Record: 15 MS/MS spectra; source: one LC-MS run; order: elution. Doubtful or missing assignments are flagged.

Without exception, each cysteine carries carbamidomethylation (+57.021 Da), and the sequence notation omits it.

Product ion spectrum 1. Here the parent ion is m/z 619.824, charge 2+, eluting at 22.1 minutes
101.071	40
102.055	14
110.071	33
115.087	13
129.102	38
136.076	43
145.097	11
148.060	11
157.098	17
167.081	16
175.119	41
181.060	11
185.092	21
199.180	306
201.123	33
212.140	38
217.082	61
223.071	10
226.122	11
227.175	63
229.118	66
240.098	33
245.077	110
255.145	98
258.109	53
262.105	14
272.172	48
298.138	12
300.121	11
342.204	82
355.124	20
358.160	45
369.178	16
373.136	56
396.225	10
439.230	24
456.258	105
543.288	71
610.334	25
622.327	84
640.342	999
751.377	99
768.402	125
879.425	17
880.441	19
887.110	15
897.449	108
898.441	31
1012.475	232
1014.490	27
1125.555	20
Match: ILDEQPSPSPR
Probability: 0.99
Mods: none | Theoretical neutral mass: 1237.6303 Da | Observed mass: 1237.633 Da | Specificity: one end was not made by the enzyme
Explained peaks: y6 at 640.342; a2 at 199.180; y9 at 1012.475; y7 at 768.402; int DE at 245.077; y8 at 897.449; y4 at 456.258; y7-NH3 at 751.377; y2-NH3 at 255.145; y6-H2O at 622.327; b3 at 342.204; y5 at 543.288; int LD at 229.118; b2 at 227.175; int DE-CO at 217.082; int DEQ at 373.136; int EQ at 258.109; y2 at 272.172; int LDE at 358.160; y1 at 175.119; immonium Q at 101.071; int LD-CO at 201.123; int EQ-H2O at 240.098; y4-NH3 at 439.230; int PS at 185.092; y10 at 1125.555; int DEQ-H2O at 355.124; b8 at 880.441; y8-H2O at 879.425; int PS-CO at 157.098; int PS-H2O at 167.081; int PSPS at 369.178; immonium E at 102.055

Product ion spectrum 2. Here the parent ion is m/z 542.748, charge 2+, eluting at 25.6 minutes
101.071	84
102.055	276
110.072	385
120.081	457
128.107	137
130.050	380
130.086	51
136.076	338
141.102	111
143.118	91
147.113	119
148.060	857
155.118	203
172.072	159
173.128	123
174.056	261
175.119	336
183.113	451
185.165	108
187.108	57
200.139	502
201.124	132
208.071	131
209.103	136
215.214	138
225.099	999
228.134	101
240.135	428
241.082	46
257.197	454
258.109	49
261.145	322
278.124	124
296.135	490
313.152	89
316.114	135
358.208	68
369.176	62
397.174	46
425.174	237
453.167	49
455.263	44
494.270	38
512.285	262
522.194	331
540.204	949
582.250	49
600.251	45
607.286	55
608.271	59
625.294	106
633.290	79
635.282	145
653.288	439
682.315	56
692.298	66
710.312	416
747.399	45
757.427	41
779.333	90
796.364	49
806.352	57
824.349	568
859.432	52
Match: SHAEDLGNLE
Probability: 0.99
Mods: none | Theoretical neutral mass: 1083.4833 Da | From protein: Band 3 anion transport protein (Slc4a1, P04919) | Residues: 176-185 | Taxon: Mus musculus | Observed mass: 1083.481 Da | Specificity: one end was not made by the enzyme
Explained peaks: b2 at 225.099; b5 at 540.204; y1 at 148.060; b8 at 824.349; int NL-CO at 200.139; b3 at 296.135; b6 at 653.288; b7 at 710.312; immonium H at 110.072; y1-H2O at 130.050; b5-H2O at 522.194; y2 at 261.145; immonium E at 102.055; b4 at 425.174; int GN at 172.072; b6-H2O at 635.282; int HA at 209.103; int AED at 316.114; b3-H2O at 278.124; a6 at 625.294; int NL at 228.134; b7-H2O at 692.298; b8-H2O at 806.352; a7 at 682.315

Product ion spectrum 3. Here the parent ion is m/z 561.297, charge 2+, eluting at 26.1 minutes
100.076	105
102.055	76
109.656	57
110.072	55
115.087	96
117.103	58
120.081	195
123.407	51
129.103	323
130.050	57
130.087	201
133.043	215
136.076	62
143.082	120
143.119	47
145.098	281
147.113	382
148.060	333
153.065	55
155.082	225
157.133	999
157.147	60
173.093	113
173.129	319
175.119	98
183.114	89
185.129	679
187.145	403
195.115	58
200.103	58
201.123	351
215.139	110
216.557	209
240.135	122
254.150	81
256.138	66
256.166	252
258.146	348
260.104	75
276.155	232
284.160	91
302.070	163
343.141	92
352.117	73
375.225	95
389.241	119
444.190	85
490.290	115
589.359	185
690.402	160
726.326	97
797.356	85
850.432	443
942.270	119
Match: ATVCTVTLEK
Probability: 0.99
Mods: only the fixed ones | Theoretical neutral mass: 1120.5798 Da | From protein: Pro-interleukin-16 (Il16, O54824) | Residues: 1222-1231 | Taxon: Mus musculus | Observed mass: 1120.579 Da | Specificity: one end was not made by the enzyme
Explained peaks: y7 at 850.432; y1 at 147.113; y2-H2O at 258.146; y1-H2O at 129.103; a2 at 145.098; y2 at 276.155; b2-H2O at 155.082; immonium C(cam) at 133.043; y1-NH3 at 130.087; y5 at 589.359; y6 at 690.402; y3 at 389.241; y4 at 490.290; b2 at 173.093; b3-H2O at 254.150; immonium E at 102.055

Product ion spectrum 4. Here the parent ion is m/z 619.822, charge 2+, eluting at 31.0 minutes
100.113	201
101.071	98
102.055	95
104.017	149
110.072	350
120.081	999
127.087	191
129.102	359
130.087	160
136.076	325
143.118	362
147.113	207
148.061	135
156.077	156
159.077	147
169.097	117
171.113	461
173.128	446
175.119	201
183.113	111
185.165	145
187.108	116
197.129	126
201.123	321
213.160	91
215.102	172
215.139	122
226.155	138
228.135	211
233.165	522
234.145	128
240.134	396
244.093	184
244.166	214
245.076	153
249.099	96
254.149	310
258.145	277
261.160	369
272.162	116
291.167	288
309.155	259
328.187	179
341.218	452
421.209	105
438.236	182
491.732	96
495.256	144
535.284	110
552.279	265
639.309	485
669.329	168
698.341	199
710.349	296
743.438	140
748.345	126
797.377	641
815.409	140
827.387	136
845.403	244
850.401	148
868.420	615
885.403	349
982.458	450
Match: VASLASASGGFGSK
Probability: 0.99
Mods: none | Theoretical neutral mass: 1237.6303 Da | From protein: Enhancer of mRNA-decapping protein 4 (Edc4, Q3UJB9) | Residues: 890-903 | Taxon: Mus musculus | Observed mass: 1237.629 Da | Specificity: one end was not made by the enzyme
Explained peaks: immonium F at 120.081; y9 at 797.377; y10 at 868.420; y7 at 639.309; b2 at 171.113; b3-H2O at 240.134; a2 at 143.118; y1-H2O at 129.102; int ASL-H2O at 254.149; y8 at 710.349; y3 at 291.167; b3 at 258.145; y6 at 552.279; y1 at 147.113; y4 at 438.236; y1-NH3 at 130.087; y10-H2O at 850.401; y5 at 495.256; y2 at 234.145; int ASL at 272.162; y4-NH3 at 421.209

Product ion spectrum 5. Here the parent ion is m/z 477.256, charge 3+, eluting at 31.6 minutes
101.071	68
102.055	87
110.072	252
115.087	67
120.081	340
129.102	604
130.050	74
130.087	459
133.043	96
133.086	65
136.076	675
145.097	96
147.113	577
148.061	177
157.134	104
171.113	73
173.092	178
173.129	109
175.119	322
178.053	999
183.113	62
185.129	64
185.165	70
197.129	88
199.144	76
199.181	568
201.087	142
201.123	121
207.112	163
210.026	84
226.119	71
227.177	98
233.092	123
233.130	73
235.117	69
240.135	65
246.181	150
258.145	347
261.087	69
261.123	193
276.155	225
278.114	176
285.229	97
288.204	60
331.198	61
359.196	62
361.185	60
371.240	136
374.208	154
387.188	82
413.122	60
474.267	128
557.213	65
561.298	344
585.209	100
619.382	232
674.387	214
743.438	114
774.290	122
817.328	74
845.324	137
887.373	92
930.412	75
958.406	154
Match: ILATCDHPYIVK
Probability: 0.65
Next best: another sequence or form, 0.35
Observed mass: 1428.746 Da
Explained peaks: immonium Y at 136.076; y1-H2O at 129.102; y1 at 147.113; a2 at 199.181; y1-NH3 at 130.087; immonium H at 110.072; y5 at 619.382; int PYI at 374.208; y2 at 246.181; b2 at 227.177; immonium C(cam) at 133.043; int CDH at 413.122

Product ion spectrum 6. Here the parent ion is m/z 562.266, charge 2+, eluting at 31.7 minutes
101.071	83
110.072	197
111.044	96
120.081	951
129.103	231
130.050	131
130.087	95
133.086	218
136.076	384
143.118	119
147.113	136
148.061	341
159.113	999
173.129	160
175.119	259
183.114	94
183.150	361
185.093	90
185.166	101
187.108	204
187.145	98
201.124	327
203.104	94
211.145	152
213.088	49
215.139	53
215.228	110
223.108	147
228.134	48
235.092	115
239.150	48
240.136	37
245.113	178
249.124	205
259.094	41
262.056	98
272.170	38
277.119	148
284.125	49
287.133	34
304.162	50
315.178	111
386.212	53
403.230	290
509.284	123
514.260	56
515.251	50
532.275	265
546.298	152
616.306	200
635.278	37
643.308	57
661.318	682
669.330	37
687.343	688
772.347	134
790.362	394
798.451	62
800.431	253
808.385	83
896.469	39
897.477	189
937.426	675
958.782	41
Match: SVFEEEVRE
Probability: 0.99
Mods: none | Theoretical neutral mass: 1122.5193 Da | From protein: Lamin-B2 (Lmnb2, P21619) | Residues: 202-210 | Taxon: Mus musculus | Observed mass: 1122.517 Da | Specificity: one end was not made by the enzyme
Explained peaks: a2 at 159.113; immonium F at 120.081; y5 at 661.318; y7 at 937.426; y6 at 790.362; y1 at 148.061; y3 at 403.230; y4 at 532.275; int FE-CO at 249.124; b2 at 187.108; int FE at 277.119; y6-H2O at 772.347; y1-H2O at 130.050; y5-H2O at 643.308; y4-H2O at 514.260; y4-NH3 at 515.251; y2 at 304.162; int EE at 259.094; y2-NH3 at 287.133

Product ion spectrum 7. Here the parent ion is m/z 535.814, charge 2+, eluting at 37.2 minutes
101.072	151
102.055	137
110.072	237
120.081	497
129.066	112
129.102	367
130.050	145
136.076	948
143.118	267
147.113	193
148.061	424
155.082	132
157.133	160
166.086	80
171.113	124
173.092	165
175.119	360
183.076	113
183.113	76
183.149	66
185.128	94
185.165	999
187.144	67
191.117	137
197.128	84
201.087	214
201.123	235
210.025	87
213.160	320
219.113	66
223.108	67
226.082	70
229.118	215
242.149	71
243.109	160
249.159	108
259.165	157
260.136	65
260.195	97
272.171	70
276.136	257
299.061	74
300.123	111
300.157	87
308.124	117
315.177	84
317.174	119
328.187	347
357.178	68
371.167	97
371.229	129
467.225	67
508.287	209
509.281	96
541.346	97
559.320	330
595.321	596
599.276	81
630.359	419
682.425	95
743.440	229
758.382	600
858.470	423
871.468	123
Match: VLDLAGNQLK
Probability: 0.99
Mods: none | Theoretical neutral mass: 1069.6132 Da | From protein: Toll-like receptor 9 (Tlr9, Q9EQU3) | Residues: 682-691 | Taxon: Mus musculus | Observed mass: 1069.613 Da | Specificity: one end was not made by the enzyme
Explained peaks: a2 at 185.165; y8 at 858.470; y6 at 630.359; y1-H2O at 129.102; b3 at 328.187; y5 at 559.320; b2 at 213.160; y7 at 743.440; y1 at 147.113; int AGN at 243.109; immonium Q at 101.072; y3-NH3 at 371.229; y2 at 260.195; int AGNQ at 371.167; int DLA at 300.157; int LAG at 242.149; int DLAG at 357.178

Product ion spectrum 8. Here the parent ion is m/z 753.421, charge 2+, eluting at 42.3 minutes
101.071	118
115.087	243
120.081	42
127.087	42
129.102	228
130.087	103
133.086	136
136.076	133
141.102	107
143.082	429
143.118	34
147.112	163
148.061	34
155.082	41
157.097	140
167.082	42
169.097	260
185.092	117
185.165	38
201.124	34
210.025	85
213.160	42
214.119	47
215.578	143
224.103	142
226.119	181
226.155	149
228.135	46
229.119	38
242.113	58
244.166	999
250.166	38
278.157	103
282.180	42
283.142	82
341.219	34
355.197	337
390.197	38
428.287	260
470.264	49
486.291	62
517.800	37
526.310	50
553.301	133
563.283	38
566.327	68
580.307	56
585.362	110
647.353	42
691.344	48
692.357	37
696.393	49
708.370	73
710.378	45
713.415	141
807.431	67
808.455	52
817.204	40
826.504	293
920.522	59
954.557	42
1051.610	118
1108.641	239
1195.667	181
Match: AAAPSGPQLQVLEPK
Probability: 0.99
Mods: none | Theoretical neutral mass: 1504.8249 Da | From protein: Apoptotic chromatin condensation inducer in the nucleus (Acin1, Q9JIX8) | Residues: 680-694 | Taxon: Mus musculus | Observed mass: 1504.827 Da | Specificity: one end was not made by the enzyme
Explained peaks: y2 at 244.166; b2 at 143.082; y3-H2O at 355.197; y7 at 826.504; int AP at 169.097; a2 at 115.087; y10 at 1108.641; y1-H2O at 129.102; int PQ at 226.119; y11 at 1195.667; y1 at 147.112; y2-H2O at 226.155; int PSG-H2O at 224.103; y6 at 713.415; int PS-CO at 157.097; y9 at 1051.610; immonium Q at 101.071; int PS at 185.092; y5 at 585.362; int AP-CO at 141.102; y1-NH3 at 130.087; int GPQ at 283.142; int PQLQV at 566.327; y4 at 486.291; int PSG at 242.113; int PSGPQL at 580.307; y9(2+) at 526.310; int QVLE at 470.264; y6-NH3 at 696.393; b3 at 214.119; int QV at 228.135; y8 at 954.557; int VL at 213.160; int GP-CO at 127.087; int PS-H2O at 167.082; int GP at 155.082; int VL-CO at 185.165; y9-NH3(2+) at 517.800; int LQV at 341.219

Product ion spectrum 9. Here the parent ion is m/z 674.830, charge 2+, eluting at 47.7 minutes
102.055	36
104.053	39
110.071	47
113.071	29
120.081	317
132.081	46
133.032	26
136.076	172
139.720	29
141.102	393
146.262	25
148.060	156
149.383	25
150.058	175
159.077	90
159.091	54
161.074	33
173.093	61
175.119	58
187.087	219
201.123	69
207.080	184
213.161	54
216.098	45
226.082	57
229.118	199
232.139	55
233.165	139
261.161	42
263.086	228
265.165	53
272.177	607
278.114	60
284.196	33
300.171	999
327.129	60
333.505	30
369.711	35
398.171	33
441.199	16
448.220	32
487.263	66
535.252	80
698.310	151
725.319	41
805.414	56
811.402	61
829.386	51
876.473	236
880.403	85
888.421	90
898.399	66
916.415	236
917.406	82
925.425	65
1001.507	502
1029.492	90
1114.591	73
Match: FLYNLYSSEGR
Probability: 0.95
Mods: none | Theoretical neutral mass: 1347.6459 Da | From protein: ATP-dependent 6-phosphofructokinase, liver type (Pfkl, P12382) | Residues: 638-648 | Taxon: Mus musculus | Observed mass: 1347.645 Da | Specificity: one end was not made by the enzyme
Explained peaks: immonium F at 120.081; immonium Y at 136.076; y6 at 698.310; a2 at 233.165; y5 at 535.252; y8 at 925.425; y7 at 811.402; y1 at 175.119; y2 at 232.139; b2 at 261.161; immonium E at 102.055; y4 at 448.220

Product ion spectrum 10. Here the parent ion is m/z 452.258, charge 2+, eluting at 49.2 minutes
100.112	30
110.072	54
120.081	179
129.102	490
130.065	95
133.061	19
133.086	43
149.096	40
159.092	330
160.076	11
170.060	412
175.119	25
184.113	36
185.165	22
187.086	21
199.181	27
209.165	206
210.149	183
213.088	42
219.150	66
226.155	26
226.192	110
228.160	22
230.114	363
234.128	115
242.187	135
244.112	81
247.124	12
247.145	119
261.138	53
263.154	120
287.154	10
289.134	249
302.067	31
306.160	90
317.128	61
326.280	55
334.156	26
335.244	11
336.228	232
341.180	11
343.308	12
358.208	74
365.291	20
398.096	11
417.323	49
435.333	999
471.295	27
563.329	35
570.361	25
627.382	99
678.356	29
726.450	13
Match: WFVLKPN
Probability: 0.85
Next best: another sequence or form, 0.15
Mods: none | Theoretical neutral mass: 902.5014 Da | From protein: Switch-associated protein 70 (Swap70, Q6A028) | Residues: 231-237 | Taxon: Mus musculus | Observed mass: 902.501 Da | Specificity: one end was not made by the enzyme
Explained peaks: y2 at 230.114; immonium W at 159.092; immonium F at 120.081; a2 at 306.160; y3 at 358.208; y2-NH3 at 213.088; y4 at 471.295; b2 at 334.156; y5 at 570.361; y1 at 133.061; y3-NH3 at 341.180

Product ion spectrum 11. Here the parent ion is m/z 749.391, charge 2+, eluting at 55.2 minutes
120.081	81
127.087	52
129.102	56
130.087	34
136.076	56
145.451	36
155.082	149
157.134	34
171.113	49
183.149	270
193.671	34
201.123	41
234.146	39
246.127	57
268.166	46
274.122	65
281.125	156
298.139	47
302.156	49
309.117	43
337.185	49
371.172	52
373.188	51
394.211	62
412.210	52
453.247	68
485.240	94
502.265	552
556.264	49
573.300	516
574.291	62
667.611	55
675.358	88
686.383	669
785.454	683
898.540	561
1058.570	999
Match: GDGPICLVLAPTRE
Probability: 0.90
Mods: only the fixed ones | Theoretical neutral mass: 1496.7657 Da | Observed mass: 1496.767 Da | Specificity: one end was not made by the enzyme
Explained peaks: y9 at 1058.570; y7 at 785.454; y6 at 686.383; y8 at 898.540; y4 at 502.265; y5 at 573.300; int GP at 155.082; y4-NH3 at 485.240; int IC at 274.122; int IC-CO at 246.127; int GP-CO at 127.087; int GPI at 268.166; b4-H2O at 309.117

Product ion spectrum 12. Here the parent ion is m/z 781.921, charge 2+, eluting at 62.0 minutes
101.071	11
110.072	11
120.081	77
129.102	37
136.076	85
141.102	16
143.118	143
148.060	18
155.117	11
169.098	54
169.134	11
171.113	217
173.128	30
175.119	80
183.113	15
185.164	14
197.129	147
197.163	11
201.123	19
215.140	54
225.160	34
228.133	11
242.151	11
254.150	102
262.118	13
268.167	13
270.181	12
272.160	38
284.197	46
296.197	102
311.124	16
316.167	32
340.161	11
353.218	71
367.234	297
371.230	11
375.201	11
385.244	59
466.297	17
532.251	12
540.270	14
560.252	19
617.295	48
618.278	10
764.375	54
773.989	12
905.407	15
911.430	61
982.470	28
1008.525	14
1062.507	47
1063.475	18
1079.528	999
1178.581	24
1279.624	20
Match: AVITVPAFFNQAER
Probability: 0.99
Mods: none | Theoretical neutral mass: 1561.8253 Da | From protein: Hypoxia up-regulated protein 1 (Hyou1, Q9JKR6) | Residues: 172-185 | Taxon: Mus musculus | Observed mass: 1561.827 Da | Specificity: one end was not made by the enzyme
Explained peaks: y9 at 1079.528; b4-H2O at 367.234; b2 at 171.113; int VP at 197.129; a2 at 143.118; y1 at 175.119; immonium F at 120.081; y7 at 911.430; b4 at 385.244; int IT at 215.140; y6 at 764.375; int PA at 169.098; y5 at 617.295; y9-NH3 at 1062.507; b3 at 284.197; int PAF at 316.167; int TV-CO at 173.128; y8 at 982.470; y10 at 1178.581; y11 at 1279.624; int TV at 201.123; b5-H2O at 466.297; int PA-CO at 141.102; int TV-H2O at 183.113; y9(2+) at 540.270; int VPA at 268.167; int FN at 262.118; immonium Q at 101.071; int VP-CO at 169.134; y3 at 375.201

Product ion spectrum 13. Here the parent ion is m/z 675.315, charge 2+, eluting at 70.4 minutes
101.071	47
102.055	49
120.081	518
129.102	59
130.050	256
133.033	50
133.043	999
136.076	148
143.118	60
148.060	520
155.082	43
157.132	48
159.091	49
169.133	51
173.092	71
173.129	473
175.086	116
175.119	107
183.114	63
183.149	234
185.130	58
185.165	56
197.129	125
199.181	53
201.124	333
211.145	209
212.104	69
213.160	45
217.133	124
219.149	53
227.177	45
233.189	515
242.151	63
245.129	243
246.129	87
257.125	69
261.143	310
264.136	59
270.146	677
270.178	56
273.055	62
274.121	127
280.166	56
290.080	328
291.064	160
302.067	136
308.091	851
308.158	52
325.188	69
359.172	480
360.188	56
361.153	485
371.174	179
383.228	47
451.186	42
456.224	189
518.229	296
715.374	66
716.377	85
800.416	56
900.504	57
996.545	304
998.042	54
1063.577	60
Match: SLCIPFNPLCE
Probability: 0.99
Mods: only the fixed ones | Theoretical neutral mass: 1348.6155 Da | From protein: Bifunctional glutamate/proline--tRNA ligase (Eprs1, Q8CGC7) | Residues: 1478-1488 | Taxon: Mus musculus | Observed mass: 1348.615 Da | Specificity: one end was not made by the enzyme
Explained peaks: immonium C(cam) at 133.043; y2 at 308.091; y1 at 148.060; immonium F at 120.081; b3 at 361.153; int PFN at 359.172; a2 at 173.129; b2 at 201.124; y2-H2O at 290.080; y4 at 518.229; y1-H2O at 130.050; b4-H2O at 456.224; int CIP at 371.174; int NPL at 325.188; b2-H2O at 183.114; immonium E at 102.055

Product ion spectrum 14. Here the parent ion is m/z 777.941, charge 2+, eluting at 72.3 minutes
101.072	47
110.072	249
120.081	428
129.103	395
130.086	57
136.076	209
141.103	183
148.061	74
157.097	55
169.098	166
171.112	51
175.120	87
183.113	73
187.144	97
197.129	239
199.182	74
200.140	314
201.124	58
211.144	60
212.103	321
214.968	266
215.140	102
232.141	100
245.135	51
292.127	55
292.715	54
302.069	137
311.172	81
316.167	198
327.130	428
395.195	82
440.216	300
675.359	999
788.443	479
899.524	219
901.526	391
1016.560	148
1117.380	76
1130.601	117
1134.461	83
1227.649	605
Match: LTIPNDLIGCIIGR
Probability: 0.90
Mods: only the fixed ones | Theoretical neutral mass: 1553.8599 Da | Observed mass: 1553.867 Da | Specificity: one end was not made by the enzyme
Explained peaks: y6 at 675.359; y11 at 1227.649; y7 at 788.443; int PND at 327.130; y8 at 901.526; int PN at 212.103; int IPND at 440.216; b2-H2O at 197.129; y9 at 1016.560; y10 at 1130.601; b2 at 215.140; y2 at 232.141; a2 at 187.144; y1 at 175.120; int IP at 211.144; int IG at 171.112

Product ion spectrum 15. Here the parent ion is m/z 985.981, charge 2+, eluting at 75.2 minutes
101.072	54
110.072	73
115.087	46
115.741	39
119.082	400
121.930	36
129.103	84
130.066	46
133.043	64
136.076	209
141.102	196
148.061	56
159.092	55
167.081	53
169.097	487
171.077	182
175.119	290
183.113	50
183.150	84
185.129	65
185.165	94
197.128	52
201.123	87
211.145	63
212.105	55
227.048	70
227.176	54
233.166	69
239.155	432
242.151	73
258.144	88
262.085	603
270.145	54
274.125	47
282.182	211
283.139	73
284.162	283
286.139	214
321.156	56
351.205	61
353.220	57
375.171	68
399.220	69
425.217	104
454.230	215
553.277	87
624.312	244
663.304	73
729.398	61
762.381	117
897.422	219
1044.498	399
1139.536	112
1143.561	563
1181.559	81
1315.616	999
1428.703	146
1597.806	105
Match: TCLPALGDVFCIAQSYR
Probability: 0.99
Mods: only the fixed ones | Theoretical neutral mass: 1969.9390 Da | From protein: Asparagine--tRNA ligase, cytoplasmic (Nars1, Q8BP47) | Residues: 317-333 | Taxon: Mus musculus | Observed mass: 1969.947 Da | Specificity: one end was not made by the enzyme
Explained peaks: y11 at 1315.616; b2 at 262.085; y9 at 1143.561; int PA at 169.097; y8 at 1044.498; y1 at 175.119; y5 at 624.312; y7 at 897.422; int PALGD at 454.230; int LGD at 286.139; int LPA at 282.182; immonium Y at 136.076; int PA-CO at 141.102; y12 at 1428.703; y3 at 425.217; y4 at 553.277; int LP-CO at 183.150; int ALG at 242.151; b3 at 375.171; int AL at 185.129; immonium C(cam) at 133.043; int LP at 211.145; y2-NH3 at 321.156; immonium Q at 101.072; int CL at 274.125

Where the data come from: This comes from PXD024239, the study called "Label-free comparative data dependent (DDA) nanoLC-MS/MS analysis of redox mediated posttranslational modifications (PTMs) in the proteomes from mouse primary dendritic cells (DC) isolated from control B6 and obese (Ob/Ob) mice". Sample from Mus musculus. Proteolysis was carried out with trypsin. For these measurements the instrument was Q Exactive HF.